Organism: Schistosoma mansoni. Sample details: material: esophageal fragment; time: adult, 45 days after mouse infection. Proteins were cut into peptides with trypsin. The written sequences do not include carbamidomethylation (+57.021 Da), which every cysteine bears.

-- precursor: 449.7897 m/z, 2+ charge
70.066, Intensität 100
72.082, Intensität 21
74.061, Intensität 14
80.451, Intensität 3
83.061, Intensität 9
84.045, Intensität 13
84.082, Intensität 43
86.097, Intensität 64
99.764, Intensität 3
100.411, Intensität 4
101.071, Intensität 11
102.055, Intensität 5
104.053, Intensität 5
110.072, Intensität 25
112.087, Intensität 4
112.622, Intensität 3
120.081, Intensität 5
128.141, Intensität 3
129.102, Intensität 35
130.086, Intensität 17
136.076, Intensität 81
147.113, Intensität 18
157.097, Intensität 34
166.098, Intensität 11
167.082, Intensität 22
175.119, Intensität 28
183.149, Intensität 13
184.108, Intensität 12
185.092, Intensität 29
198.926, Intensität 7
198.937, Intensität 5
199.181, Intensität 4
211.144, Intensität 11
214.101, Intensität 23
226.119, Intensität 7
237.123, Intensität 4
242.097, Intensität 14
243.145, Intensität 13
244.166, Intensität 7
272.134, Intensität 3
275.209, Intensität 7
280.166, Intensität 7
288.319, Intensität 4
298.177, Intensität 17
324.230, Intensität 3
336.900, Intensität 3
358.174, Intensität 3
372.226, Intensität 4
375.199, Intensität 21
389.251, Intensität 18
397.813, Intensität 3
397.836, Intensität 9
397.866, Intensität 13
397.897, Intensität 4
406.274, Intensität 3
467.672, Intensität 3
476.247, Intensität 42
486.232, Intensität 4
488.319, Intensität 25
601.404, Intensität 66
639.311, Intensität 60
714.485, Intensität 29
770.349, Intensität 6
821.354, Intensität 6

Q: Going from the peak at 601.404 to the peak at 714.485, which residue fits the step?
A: The gap is 113.081, which matches leucine or isoleucine (L/I), residue mass 113.084.

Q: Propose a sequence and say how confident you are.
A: {"SPLLVNKK": 0.99}

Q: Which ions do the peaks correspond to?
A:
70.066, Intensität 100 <Imm-P>
72.082, Intensität 21 <Imm-V>
74.061, Intensität 14 <unassigned>
80.451, Intensität 3 <unassigned>
83.061, Intensität 9 <unassigned>
84.045, Intensität 13 <unassigned>
84.082, Intensität 43 <Imm-K-NH3>
86.097, Intensität 64 <Imm-L/I>
99.764, Intensität 3 <unassigned>
100.411, Intensität 4 <unassigned>
101.071, Intensität 11 <unassigned>
102.055, Intensität 5 <unassigned>
104.053, Intensität 5 <unassigned>
110.072, Intensität 25 <unassigned>
112.087, Intensität 4 <unassigned>
112.622, Intensität 3 <unassigned>
120.081, Intensität 5 <unassigned>
128.141, Intensität 3 <unassigned>
129.102, Intensität 35 <y1-H2O>
130.086, Intensität 17 <y1-NH3>
136.076, Intensität 81 <unassigned>
147.113, Intensität 18 <y1>
157.097, Intensität 34 <a2>
166.098, Intensität 11 <unassigned>
167.082, Intensität 22 <b2-H2O>
175.119, Intensität 28 <unassigned>
183.149, Intensität 13 <int PL-CO>
184.108, Intensität 12 <unassigned>
185.092, Intensität 29 <b2>
198.926, Intensität 7 <unassigned>
198.937, Intensität 5 <unassigned>
199.181, Intensität 4 <unassigned>
211.144, Intensität 11 <int PL>
214.101, Intensität 23 <unassigned>
226.119, Intensität 7 <unassigned>
237.123, Intensität 4 <unassigned>
242.097, Intensität 14 <unassigned>
243.145, Intensität 13 <int NK>
244.166, Intensität 7 <unassigned>
272.134, Intensität 3 <unassigned>
275.209, Intensität 7 <y2>
280.166, Intensität 7 <b3-H2O>
288.319, Intensität 4 <unassigned>
298.177, Intensität 17 <b3>
324.230, Intensität 3 <int PLL>
336.900, Intensität 3 <unassigned>
358.174, Intensität 3 <unassigned>
372.226, Intensität 4 <y3-NH3>
375.199, Intensität 21 <unassigned>
389.251, Intensität 18 <y3>
397.813, Intensität 3 <unassigned>
397.836, Intensität 9 <unassigned>
397.866, Intensität 13 <unassigned>
397.897, Intensität 4 <unassigned>
406.274, Intensität 3 <y7^2+>
467.672, Intensität 3 <unassigned>
476.247, Intensität 42 <unassigned>
486.232, Intensität 4 <unassigned>
488.319, Intensität 25 <y4>
601.404, Intensität 66 <y5>
639.311, Intensität 60 <unassigned>
714.485, Intensität 29 <y6>
770.349, Intensität 6 <unassigned>
821.354, Intensität 6 <unassigned>
Probably co-isolated: QMYTAER [z=2] - 175.119 (y1); 375.199 (y3); 476.247 (y4); 639.311 (y5); 770.349 (y6)